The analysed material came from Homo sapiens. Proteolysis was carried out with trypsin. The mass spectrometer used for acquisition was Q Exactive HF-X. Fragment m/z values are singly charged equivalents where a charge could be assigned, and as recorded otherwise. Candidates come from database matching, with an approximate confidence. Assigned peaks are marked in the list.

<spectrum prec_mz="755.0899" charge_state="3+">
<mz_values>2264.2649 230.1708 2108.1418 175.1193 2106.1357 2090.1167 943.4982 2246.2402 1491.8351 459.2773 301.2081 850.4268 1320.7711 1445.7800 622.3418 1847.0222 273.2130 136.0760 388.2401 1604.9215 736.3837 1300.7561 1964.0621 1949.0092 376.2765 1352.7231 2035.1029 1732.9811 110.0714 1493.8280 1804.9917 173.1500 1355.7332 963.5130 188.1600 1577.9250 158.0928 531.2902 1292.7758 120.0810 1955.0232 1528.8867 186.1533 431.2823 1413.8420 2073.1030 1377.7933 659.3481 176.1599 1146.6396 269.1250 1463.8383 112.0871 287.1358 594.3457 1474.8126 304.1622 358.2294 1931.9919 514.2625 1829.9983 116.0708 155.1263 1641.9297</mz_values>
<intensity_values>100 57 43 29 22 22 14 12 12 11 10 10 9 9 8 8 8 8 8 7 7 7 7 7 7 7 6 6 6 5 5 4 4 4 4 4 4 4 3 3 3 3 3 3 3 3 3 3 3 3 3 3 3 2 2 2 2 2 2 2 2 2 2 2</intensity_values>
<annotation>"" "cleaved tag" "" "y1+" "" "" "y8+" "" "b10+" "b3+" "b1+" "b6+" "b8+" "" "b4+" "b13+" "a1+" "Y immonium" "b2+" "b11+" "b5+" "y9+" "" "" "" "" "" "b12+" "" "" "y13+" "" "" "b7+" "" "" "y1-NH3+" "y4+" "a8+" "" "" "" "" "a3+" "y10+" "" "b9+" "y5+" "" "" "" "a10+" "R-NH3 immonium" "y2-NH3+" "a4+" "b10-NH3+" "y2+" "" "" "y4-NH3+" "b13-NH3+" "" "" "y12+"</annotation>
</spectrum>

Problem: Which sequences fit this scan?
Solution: [+229.1629]-ASAYNNLK[+229.1629]GNLQNLER
Chance of being right: 0.99
Also possible: none in contention

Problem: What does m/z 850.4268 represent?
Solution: Peak m/z 850.4268 -> b6+: the first 6 residues (ASAYNN), charge 1+.

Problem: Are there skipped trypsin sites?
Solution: 1, located after K8.

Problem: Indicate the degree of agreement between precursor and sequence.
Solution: That is an error of -0.3 ppm, since the calculated m/z is 755.0902.